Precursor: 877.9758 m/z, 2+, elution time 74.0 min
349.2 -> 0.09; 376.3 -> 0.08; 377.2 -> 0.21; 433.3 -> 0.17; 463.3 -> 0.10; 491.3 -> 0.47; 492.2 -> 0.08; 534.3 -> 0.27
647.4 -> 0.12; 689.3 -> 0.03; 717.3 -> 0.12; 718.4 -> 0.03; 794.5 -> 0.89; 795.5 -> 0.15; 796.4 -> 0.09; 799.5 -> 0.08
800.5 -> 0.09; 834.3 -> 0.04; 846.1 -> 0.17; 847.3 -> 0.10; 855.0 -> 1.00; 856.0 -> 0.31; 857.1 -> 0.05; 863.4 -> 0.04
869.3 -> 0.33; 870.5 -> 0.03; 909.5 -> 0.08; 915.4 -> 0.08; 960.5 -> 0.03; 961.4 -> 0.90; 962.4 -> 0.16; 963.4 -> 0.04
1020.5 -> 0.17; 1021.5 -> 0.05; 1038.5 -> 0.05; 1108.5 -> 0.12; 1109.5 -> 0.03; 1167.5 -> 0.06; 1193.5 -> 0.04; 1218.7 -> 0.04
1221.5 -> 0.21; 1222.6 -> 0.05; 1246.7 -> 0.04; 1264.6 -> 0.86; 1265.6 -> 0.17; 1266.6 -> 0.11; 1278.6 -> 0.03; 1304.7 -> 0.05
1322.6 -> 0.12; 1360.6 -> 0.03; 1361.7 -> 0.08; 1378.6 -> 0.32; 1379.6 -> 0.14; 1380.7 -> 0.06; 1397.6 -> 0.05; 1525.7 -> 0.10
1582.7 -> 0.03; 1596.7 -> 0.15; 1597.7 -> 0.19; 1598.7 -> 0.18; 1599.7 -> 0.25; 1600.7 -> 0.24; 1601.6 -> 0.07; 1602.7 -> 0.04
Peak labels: 376.3 -> y1, 433.3 -> y2, 534.3 -> y3, 647.4 -> y4, 794.5 -> y5, 909.5 -> y6, 1038.5 -> y7, 1167.5 -> y8, 1264.6 -> y9, 1378.6 -> y10, 377.2 -> b1, 491.3 -> b2, 717.3 -> b4, 961.4 -> b6, 1108.5 -> b7, 1221.5 -> b8, 1322.6 -> b9, 1020.5 -> y7-H2O, 1246.7 -> y9-H2O, 1360.6 -> y10-H2O, 1304.7 -> b9-H2O, 349.2 -> a1, 463.3 -> a2, 1193.5 -> a8, 869.3 -> prec-H2O++, 492.2 -> b2 isotope, 718.4 -> b4 isotope, 795.5 -> y5 isotope, 962.4 -> b6 isotope, 1109.5 -> b7 isotope, 1222.6 -> b8 isotope, 1265.6 -> y9 isotope
Call: [+229.1629]-FNPET[+27.9949]DFLTGK[+229.1629]
Conf.: probable, 90%
Other candidates: none
PTMs: a TMT 6/10/11-plex tag on the N-terminus, formylation on T5 and a TMT 6/10/11-plex tag on K11
Molecular formula: C75[13C]8H125N15[15N]2O24
Calculated mass: 1753.9292 Da
Precursor error: +4.4 ppm
Explained intensity: 62%
Bond coverage: 10 of 10
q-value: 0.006
From protein: Aconitate hydratase, mitochondrial (Aco2, Q99KI0)
Protein's organism: Mus musculus
Neutral mass: 1753.937 Da

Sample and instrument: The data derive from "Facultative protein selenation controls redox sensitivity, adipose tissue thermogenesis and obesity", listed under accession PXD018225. In terms of species, the sample is from Mus musculus. The protease here was trypsin. Instrument: LTQ Orbitrap Velos (fragmentation by CID). Low-resolution MS/MS; allow 0.5 m/z on fragment masses.